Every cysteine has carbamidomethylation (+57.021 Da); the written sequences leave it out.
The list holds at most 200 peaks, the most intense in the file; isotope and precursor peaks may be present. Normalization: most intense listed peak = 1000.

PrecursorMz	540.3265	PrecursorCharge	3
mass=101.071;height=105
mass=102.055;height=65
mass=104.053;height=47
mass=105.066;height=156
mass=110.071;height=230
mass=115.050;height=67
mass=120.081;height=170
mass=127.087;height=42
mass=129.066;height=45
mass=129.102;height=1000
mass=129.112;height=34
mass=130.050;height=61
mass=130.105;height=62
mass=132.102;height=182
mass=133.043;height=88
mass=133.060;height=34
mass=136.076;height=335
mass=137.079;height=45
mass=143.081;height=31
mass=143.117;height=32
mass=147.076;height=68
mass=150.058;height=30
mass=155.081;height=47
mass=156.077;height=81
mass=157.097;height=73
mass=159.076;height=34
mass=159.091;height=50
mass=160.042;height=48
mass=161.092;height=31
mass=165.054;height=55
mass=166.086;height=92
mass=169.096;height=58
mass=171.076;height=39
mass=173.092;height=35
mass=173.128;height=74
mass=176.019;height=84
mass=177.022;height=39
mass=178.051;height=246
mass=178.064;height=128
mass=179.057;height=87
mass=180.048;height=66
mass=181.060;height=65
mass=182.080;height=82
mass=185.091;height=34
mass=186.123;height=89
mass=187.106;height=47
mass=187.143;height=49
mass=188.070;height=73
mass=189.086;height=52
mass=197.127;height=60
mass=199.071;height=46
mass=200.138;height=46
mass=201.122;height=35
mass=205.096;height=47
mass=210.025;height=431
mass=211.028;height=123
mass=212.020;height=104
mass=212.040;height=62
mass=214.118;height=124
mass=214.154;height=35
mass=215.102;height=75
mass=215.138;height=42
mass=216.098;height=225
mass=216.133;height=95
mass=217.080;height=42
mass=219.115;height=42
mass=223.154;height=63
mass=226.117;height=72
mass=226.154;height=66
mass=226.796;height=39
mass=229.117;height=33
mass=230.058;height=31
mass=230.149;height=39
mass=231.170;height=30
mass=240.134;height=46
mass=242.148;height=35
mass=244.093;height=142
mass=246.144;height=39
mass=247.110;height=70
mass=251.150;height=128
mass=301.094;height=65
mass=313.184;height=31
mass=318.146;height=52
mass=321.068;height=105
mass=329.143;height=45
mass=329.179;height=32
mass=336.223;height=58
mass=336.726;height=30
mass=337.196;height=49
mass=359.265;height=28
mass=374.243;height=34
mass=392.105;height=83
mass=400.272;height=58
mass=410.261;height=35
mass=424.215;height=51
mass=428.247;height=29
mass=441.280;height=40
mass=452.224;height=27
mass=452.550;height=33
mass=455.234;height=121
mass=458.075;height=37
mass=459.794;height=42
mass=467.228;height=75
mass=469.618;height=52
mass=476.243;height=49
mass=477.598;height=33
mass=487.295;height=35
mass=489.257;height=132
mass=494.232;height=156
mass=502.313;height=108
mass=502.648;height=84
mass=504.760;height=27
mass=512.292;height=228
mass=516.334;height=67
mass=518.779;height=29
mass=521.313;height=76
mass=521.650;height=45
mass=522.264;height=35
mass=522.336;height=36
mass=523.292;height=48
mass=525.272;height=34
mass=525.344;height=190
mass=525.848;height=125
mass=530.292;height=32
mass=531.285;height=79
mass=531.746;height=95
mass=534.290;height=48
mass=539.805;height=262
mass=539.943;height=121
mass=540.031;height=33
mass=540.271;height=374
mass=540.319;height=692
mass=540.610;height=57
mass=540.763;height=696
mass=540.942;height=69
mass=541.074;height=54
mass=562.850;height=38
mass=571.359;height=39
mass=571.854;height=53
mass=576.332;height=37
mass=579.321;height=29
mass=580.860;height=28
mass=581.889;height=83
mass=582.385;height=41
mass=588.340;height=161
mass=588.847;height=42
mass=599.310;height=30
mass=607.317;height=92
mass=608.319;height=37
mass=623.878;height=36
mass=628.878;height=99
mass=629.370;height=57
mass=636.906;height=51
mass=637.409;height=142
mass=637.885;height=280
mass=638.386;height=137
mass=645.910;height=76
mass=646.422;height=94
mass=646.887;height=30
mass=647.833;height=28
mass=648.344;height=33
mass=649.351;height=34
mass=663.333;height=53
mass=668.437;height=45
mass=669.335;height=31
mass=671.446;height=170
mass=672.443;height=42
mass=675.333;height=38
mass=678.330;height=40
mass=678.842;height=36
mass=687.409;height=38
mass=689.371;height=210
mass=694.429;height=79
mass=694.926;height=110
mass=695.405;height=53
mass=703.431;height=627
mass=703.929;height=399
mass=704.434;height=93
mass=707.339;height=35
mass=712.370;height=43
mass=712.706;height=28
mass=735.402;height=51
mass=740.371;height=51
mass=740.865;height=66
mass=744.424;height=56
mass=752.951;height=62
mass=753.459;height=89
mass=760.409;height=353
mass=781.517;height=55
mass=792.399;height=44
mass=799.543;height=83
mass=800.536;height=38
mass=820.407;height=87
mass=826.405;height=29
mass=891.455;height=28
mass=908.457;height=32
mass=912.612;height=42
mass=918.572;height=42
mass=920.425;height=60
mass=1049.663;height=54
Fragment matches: 132.102 [y1] | 231.170 [y2] | 359.265 [y3] | 671.446 [y6] | 336.223 [y6++] | 799.543 [y7] | 400.272 [y7++] | 912.612 [y8] | 1049.663 [y9] | 525.344 [y9++] | 581.889 [y10++] | 645.910 [y11++] | 703.431 [y12++] | 752.951 [y13++] | 502.313 [y13+++] | 115.050 [b2] | 214.118 [b3] | 329.143 [b4] | 707.339 [b7] | 523.292 [b10++] | 744.424 [b14++] | 215.138 [y4-NH3++] | 781.517 [y7-H2O] | 516.334 [y9-H2O++] | 636.906 [y11-H2O++] | 637.409 [y11-NH3++] | 694.429 [y12-H2O++] | 694.926 [y12-NH3++] | 186.123 [a3] | 313.184 [int PKS] | 441.280 [int KPKS] | 494.232 [int DQIH] | 101.071 [immonium Q] | 110.071 [immonium H] | 336.726 [y6++ M+1] | 502.648 [y13+++ M+1] | 525.848 [y9++ M+1] | 703.929 [y12++ M+1] | 704.434 [y12++ M+2] | 753.459 [y13++ M+1]
Candidates, best first:
1. GGVDQIHIKPKSKVL: 0.99
Monoisotopic mass: 1617.9566 Da | Share of listed intensity explained: 24% | Backbone bonds with an ion: 12 of 14 | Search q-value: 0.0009 | Protein match: RNA 2'-O-methyltransferase FBLL1 (FBLL1, A6NHQ2) | Residues: 162-176 | Protein's organism: Homo sapiens | Order not fixed by the main ion series: K11-S12

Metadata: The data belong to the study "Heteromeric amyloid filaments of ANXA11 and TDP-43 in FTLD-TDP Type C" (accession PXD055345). Material from Homo sapiens was analysed. Recorded for this sample: material: prefrontal cortex, sarkosyl-insoluble filament extract; clinical group: FTLD-TDP type C; extract: sarkosyl-insoluble, chymotrypsin digest; fraction: 2. The proteins were cleaved with chymotrypsin. Acquisition details: instrument Q Exactive Plus, fragmentation HCD.